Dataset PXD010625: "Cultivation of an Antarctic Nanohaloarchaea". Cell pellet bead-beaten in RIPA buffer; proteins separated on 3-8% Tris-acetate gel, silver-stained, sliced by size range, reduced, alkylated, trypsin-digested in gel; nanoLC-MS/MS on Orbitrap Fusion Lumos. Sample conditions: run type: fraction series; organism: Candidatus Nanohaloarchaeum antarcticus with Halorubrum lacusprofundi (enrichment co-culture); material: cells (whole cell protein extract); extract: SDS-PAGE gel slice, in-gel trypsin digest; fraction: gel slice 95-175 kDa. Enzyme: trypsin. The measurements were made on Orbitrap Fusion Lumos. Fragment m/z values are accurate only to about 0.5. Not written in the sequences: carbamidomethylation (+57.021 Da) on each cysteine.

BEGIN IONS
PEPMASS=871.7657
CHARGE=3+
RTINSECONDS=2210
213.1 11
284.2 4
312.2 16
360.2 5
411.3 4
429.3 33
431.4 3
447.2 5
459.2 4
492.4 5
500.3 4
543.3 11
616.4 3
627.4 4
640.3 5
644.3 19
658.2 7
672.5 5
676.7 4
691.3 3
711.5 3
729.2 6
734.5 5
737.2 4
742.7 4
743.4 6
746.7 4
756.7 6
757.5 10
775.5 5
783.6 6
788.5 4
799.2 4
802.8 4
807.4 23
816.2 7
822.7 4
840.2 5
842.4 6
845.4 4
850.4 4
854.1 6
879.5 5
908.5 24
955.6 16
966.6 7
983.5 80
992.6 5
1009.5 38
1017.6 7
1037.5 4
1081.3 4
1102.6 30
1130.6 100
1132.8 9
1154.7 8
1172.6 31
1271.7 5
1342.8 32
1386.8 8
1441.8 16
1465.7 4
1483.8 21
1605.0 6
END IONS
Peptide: AEADRDVLLFPDVYTTYTNPGAGK (high)
Mass error: -0.2 ppm | Intensity explained: 73% | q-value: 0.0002 | Neutral mass: 2612.275 Da
Peak labels:
1130.6  b10
983.5  b9
1009.5  y10
429.3  y5
1342.8  b12
1172.6  y11
1102.6  a10
908.5  y9
807.4  y8
1483.8  y14
644.3  y7
955.6  a9
1441.8  b13
543.3  b5 or y6
757.5  b7
1132.8  b20-H2O++
1386.8  y13
658.2  b6
816.2  y15++
966.6  b9-NH3
1605.0  b14
492.4  b9++
640.3  b6-H2O
1465.7  y14-H2O
411.3  y5-H2O